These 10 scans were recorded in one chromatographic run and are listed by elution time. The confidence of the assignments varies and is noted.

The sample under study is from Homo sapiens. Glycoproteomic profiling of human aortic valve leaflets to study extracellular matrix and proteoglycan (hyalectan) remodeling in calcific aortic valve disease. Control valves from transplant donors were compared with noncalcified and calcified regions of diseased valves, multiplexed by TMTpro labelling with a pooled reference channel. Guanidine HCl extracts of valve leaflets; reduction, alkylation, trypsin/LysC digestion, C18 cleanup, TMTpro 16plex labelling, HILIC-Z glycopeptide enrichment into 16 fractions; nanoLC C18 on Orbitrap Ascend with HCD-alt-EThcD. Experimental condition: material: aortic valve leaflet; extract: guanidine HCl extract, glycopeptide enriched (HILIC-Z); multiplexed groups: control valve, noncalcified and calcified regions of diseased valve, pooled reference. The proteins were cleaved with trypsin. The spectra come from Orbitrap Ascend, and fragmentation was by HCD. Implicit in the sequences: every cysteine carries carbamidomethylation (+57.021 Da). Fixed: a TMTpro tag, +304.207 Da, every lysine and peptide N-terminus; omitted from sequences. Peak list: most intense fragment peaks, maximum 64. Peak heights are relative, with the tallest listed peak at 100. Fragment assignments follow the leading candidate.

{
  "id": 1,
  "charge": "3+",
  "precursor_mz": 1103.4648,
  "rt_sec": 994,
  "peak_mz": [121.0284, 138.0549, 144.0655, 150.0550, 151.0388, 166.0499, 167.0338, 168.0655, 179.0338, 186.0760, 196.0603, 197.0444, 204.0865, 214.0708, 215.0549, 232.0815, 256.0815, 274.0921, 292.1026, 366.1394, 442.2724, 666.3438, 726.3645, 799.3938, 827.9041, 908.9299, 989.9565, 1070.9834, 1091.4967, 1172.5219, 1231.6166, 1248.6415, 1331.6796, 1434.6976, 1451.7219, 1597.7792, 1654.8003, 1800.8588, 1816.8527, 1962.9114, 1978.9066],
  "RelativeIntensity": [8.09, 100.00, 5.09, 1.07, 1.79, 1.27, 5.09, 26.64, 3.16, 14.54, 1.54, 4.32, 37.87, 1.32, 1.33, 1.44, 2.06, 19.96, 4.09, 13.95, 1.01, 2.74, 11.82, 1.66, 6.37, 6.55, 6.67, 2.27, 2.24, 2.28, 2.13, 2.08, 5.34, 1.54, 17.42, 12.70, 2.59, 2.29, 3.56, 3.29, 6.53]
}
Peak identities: no ion series assigned
Match: no peptide assigned
Observed mass: 3307.373 Da

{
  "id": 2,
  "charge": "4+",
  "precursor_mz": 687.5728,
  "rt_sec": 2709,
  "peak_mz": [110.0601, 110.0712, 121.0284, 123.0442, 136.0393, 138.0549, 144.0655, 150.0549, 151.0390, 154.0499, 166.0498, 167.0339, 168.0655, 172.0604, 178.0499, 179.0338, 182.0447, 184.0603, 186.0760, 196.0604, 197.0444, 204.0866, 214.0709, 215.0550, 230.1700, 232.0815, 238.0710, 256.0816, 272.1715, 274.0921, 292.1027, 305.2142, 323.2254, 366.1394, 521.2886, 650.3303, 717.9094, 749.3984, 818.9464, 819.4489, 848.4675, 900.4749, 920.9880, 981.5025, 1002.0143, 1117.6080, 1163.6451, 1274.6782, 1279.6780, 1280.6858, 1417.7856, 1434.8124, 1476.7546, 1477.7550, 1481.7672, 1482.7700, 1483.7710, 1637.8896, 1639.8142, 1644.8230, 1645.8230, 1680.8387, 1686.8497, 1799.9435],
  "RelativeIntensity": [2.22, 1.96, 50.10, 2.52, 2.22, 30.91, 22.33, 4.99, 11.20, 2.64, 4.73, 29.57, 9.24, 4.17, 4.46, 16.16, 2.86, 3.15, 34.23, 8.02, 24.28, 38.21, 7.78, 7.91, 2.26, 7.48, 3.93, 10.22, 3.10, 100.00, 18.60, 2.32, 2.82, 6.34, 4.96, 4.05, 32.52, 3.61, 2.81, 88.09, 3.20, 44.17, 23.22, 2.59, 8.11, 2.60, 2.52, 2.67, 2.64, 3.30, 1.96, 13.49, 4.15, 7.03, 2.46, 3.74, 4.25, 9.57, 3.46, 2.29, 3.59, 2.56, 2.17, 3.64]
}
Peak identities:
- 272.1715: y2
- 521.2886: b2
- 650.3303: b3
- 749.3984: b4
- 848.4675: b5
- 1163.6451: b8
- 138.0549: oxonium HexNAc fragment
- 144.0655: oxonium HexNAc fragment
- 168.0655: oxonium HexNAc-2H2O
- 186.0760: oxonium HexNAc-H2O
- 204.0866: oxonium HexNAc
- 274.0921: oxonium NeuAc-H2O
- 292.1027: oxonium NeuAc
- 366.1394: oxonium HexHexNAc
- 717.9094: Y0 2+
- 819.4489: Y1 2+
- 1434.8124: Y0
- 1637.8896: Y1
- 305.2142: intact tag
Match: TDEVVTLTPR + O-linked sugar of composition HexNAc2Hex2NeuAc2 (+1312.455 Da) (site open) (confidence 90%)
Observed mass: 2746.262 Da

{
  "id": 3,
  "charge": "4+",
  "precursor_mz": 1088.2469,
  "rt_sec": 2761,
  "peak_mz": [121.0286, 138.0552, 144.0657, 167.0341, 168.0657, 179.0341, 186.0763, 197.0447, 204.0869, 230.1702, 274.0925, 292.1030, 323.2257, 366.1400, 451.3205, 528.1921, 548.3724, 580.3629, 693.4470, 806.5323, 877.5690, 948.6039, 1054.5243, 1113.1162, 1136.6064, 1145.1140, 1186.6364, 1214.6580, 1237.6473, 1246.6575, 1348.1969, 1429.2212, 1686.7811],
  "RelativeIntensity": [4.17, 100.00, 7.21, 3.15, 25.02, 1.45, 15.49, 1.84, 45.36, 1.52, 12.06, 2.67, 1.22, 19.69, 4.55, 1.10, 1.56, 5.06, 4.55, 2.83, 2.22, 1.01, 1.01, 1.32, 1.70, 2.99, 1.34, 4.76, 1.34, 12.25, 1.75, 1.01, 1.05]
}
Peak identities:
- 451.3205: y1
- 580.3629: y2
- 693.4470: y3
- 806.5323: y4
- 877.5690: y5
- 948.6039: y6
- 138.0552: oxonium HexNAc fragment
- 144.0657: oxonium HexNAc fragment
- 168.0657: oxonium HexNAc-2H2O
- 186.0763: oxonium HexNAc-H2O
- 204.0869: oxonium HexNAc
- 366.1400: oxonium HexHexNAc
- 528.1921: oxonium Hex2HexNAc
- 1145.1140: Y0 2+
- 1246.6575: Y1 2+
- 1348.1969: Y2 2+
- 1429.2212: Y3 2+
Match: ETNTTSQM[+15.9949]QAALLEK with an N-glycan of about 2061 Da, composition not settled (confidence 90%)
Observed mass: 4348.958 Da

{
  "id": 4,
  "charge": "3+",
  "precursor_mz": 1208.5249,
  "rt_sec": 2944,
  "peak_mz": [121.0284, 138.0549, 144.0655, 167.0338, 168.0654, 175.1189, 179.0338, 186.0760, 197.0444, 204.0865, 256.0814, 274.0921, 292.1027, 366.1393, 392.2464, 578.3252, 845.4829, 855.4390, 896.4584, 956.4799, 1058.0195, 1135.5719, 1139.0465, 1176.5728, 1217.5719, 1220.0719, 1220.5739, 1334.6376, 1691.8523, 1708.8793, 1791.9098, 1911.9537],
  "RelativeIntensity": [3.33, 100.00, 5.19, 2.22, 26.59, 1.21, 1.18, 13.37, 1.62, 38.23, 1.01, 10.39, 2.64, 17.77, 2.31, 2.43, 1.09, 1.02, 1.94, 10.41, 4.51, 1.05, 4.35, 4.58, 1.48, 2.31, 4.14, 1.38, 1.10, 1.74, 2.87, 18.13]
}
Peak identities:
- 175.1189: y1
- 392.2464: b1
- 578.3252: b2
- 845.4829: b5
- 1176.5728: b8
- 138.0549: oxonium HexNAc fragment
- 144.0655: oxonium HexNAc fragment
- 168.0654: oxonium HexNAc-2H2O
- 186.0760: oxonium HexNAc-H2O
- 204.0865: oxonium HexNAc
- 274.0921: oxonium NeuAc-H2O
- 292.1027: oxonium NeuAc
- 366.1393: oxonium HexHexNAc
- 956.4799: Y1 2+
- 1058.0195: Y2 2+
- 1139.0465: Y3 2+
- 1220.0719: Y4 2+
- 1708.8793: Y0
- 1911.9537: Y1
- 1220.5739: Y4 2+ 13C
Match: SWPAVGN[+1913.6770]CSSALR selected as M+1 (confidence 90%)
Modifications: an N-glycan of composition HexNAc4Hex5NeuAc1 on N7; Share of listed intensity explained: 93%; Observed mass: 3622.553 Da (M+1 peak)

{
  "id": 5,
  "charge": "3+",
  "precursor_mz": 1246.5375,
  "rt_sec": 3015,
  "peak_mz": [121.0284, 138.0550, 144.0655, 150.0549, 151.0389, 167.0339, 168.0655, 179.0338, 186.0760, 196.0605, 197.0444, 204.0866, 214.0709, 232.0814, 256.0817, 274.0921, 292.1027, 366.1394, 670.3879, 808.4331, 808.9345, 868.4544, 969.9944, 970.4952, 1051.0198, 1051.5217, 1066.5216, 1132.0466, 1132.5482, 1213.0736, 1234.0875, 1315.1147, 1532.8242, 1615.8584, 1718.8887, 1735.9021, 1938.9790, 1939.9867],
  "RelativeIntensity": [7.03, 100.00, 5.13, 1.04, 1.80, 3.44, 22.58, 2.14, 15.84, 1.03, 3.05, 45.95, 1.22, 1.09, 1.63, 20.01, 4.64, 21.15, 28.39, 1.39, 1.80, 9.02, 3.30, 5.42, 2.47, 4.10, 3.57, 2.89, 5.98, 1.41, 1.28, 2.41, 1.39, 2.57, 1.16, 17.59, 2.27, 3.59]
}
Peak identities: no ion series assigned
Match: no confident match
Observed mass: 3736.591 Da

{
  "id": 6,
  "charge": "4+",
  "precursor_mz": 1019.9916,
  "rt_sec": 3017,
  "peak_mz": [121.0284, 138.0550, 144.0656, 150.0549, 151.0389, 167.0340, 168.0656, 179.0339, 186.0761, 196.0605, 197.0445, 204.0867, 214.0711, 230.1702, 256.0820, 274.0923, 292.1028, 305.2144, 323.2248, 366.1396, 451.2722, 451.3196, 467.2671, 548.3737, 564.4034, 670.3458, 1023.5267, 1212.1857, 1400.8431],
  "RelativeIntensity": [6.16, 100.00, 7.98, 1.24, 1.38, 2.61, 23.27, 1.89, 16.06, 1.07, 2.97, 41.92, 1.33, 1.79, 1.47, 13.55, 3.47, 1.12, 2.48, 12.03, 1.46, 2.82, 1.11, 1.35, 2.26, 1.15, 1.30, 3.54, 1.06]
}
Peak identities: no ion series assigned
Match: none found
Observed mass: 4075.937 Da

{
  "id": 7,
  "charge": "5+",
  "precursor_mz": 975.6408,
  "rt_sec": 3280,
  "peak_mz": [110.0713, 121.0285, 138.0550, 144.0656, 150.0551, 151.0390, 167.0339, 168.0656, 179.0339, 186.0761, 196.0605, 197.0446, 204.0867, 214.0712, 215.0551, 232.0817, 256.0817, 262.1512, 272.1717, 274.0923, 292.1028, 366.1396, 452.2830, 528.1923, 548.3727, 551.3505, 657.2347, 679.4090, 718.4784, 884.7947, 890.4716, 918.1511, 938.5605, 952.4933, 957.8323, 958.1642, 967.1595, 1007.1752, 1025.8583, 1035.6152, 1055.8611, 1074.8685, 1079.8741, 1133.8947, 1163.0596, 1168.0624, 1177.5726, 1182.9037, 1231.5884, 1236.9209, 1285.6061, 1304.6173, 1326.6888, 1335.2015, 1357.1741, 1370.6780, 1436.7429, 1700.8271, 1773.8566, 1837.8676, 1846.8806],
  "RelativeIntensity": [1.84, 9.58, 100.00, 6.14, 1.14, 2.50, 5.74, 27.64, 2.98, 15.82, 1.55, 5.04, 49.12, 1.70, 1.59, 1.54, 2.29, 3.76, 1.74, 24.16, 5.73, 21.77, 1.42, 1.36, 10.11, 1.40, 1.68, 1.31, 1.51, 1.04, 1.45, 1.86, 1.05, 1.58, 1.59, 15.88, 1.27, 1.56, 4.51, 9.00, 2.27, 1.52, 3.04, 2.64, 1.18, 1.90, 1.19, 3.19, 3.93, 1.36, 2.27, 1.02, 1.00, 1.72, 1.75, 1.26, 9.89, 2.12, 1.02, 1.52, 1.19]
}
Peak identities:
- 548.3727: y2
- 718.4784: y4
- 938.5605: y6
- 1035.6152: y7
- 452.2830: b1
- 551.3505: b2
- 679.4090: b3
- 138.0550: oxonium HexNAc fragment
- 144.0656: oxonium HexNAc fragment
- 168.0656: oxonium HexNAc-2H2O
- 186.0761: oxonium HexNAc-H2O
- 204.0867: oxonium HexNAc
- 274.0923: oxonium NeuAc-H2O
- 292.1028: oxonium NeuAc
- 366.1396: oxonium HexHexNAc
- 528.1923: oxonium Hex2HexNAc
- 657.2347: oxonium HexHexNAcNeuAc
- 890.4716: Y0 3+
- 958.1642: Y1 3+
- 1025.8583: Y2 3+
- 1079.8741: Y3 3+
- 1133.8947: Y4 3+
- 1335.2015: Y0 2+
- 1436.7429: Y1 2+
- 110.0713: imm(H)
Match: FVQGN[+2204.7724]STEVACHPGYGLPK (confidence 90%)
Modifications: an N-glycan of composition HexNAc4Hex5NeuAc2 on N5; Share of listed intensity explained: 80%; Observed mass: 4873.168 Da

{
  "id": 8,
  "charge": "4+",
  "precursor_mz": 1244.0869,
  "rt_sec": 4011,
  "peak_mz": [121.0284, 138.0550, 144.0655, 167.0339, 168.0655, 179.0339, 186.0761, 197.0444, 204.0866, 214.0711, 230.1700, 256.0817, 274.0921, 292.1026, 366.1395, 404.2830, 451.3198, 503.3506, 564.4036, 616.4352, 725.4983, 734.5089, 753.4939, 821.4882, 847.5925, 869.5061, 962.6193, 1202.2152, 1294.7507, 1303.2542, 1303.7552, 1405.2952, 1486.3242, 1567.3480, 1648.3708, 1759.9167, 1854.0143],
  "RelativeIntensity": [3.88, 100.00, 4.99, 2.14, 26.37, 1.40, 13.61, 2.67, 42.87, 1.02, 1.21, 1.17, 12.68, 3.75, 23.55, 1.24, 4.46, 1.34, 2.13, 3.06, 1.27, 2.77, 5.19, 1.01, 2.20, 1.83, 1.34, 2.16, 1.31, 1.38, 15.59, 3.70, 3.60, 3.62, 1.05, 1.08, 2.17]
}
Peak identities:
- 451.3198: y1
- 564.4036: y2
- 734.5089: y4
- 847.5925: y5
- 962.6193: y6
- 404.2830: b1
- 503.3506: b2
- 616.4352: b3
- 753.4939: b4
- 725.4983: a4
- 138.0550: oxonium HexNAc fragment
- 144.0655: oxonium HexNAc fragment
- 168.0655: oxonium HexNAc-2H2O
- 186.0761: oxonium HexNAc-H2O
- 204.0866: oxonium HexNAc
- 274.0921: oxonium NeuAc-H2O
- 292.1026: oxonium NeuAc
- 366.1395: oxonium HexHexNAc
- 869.5061: Y1 3+
- 1202.2152: Y0 2+
- 1303.7552: Y1 2+
- 1405.2952: Y2 2+
- 1486.3242: Y3 2+
- 1567.3480: Y4 2+
- 1648.3708: Y5 2+
Match: VVLHPN[+2569.9046]YSQVDIGLIK (confidence 90%)
Modifications: an N-glycan of composition HexNAc5Hex6NeuAc2 on N6; Share of listed intensity explained: 93%; Observed mass: 4972.318 Da

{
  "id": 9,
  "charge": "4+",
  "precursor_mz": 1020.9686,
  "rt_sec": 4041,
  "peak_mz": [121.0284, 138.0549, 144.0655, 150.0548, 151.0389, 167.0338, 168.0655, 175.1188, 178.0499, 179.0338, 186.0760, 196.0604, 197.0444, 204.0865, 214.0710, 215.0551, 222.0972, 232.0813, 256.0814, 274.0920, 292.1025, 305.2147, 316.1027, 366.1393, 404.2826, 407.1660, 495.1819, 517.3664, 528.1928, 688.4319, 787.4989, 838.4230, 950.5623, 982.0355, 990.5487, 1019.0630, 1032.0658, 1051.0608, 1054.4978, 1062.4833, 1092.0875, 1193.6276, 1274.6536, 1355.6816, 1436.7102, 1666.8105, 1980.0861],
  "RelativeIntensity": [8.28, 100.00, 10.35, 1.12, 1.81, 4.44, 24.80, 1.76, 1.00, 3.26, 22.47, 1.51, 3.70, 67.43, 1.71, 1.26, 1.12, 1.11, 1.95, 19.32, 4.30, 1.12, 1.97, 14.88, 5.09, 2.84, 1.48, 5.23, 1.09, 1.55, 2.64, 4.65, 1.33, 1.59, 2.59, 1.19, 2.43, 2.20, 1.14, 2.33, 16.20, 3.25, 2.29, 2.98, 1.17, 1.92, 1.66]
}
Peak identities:
- 175.1188: y1
- 838.4230: y6
- 1054.4978: y8
- 404.2826: b1
- 517.3664: b2
- 138.0549: oxonium HexNAc fragment
- 144.0655: oxonium HexNAc fragment
- 168.0655: oxonium HexNAc-2H2O
- 186.0760: oxonium HexNAc-H2O
- 204.0865: oxonium HexNAc
- 274.0920: oxonium NeuAc-H2O
- 292.1025: oxonium NeuAc
- 366.1393: oxonium HexHexNAc
- 528.1928: oxonium Hex2HexNAc
- 990.5487: Y0 2+
- 1092.0875: Y1 2+
- 1193.6276: Y2 2+
- 1274.6536: Y3 2+
- 1355.6816: Y4 2+
- 1436.7102: Y5 2+
- 1980.0861: Y0
- 305.2147: intact tag
Match: VLPVNVTDYCQLVR carrying about 2101 Da of N-glycan of unsettled composition (confidence 90%)
Observed mass: 4079.845 Da

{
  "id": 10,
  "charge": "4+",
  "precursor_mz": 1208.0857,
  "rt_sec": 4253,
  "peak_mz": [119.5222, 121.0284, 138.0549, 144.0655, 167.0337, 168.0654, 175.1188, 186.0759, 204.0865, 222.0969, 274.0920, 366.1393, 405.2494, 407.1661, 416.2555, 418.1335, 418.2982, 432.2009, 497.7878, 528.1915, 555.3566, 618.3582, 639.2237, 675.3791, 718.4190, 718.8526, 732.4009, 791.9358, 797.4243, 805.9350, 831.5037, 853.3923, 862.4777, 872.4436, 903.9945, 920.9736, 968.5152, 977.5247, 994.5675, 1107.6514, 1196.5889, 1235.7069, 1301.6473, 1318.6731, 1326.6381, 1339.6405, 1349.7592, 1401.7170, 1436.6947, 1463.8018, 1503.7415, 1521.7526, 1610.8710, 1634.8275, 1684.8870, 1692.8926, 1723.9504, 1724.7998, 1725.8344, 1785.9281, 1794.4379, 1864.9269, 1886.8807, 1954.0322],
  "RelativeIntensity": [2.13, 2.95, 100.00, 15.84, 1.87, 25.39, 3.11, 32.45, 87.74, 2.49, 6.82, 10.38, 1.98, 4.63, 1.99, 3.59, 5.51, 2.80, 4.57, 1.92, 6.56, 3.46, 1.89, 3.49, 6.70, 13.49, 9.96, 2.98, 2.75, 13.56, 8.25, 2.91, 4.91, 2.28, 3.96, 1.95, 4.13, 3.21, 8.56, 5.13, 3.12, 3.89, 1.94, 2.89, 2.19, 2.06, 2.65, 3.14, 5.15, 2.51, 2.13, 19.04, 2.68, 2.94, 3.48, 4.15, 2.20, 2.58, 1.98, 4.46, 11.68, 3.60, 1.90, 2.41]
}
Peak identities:
- 175.1188: y1
- 1318.6731: y12
- 418.2982: b1
- 555.3566: b2
- 718.4190: b3
- 831.5037: b4
- 416.2555: b4 2+
- 994.5675: b5
- 497.7878: b5 2+
- 1107.6514: b6
- 1235.7069: b7
- 618.3582: b7 2+
- 1349.7592: b8
- 675.3791: b8 2+
- 1463.8018: b9
- 732.4009: b9 2+
- 1610.8710: b10
- 805.9350: b10 2+
- 1723.9504: b11
- 862.4777: b11 2+
- 1954.0322: b13
- 977.5247: b13 2+
- 1301.6473: y12-NH3
- 797.4243: b10-NH3 2+
- 903.9945: b12-H2O 2+
- 968.5152: b13-H2O 2+
- 138.0549: oxonium HexNAc fragment
- 144.0655: oxonium HexNAc fragment
- 168.0654: oxonium HexNAc-2H2O
- 186.0759: oxonium HexNAc-H2O
- 204.0865: oxonium HexNAc
- 366.1393: oxonium HexHexNAc
- 528.1915: oxonium Hex2HexNAc
- 1692.8926: Y0 2+
- 1794.4379: Y1 2+
Match: IHYLYLQNNFITELPVESFQNATGLR carrying about 1445 Da of N-glycan of unsettled composition (confidence 90%)
Observed mass: 4828.314 Da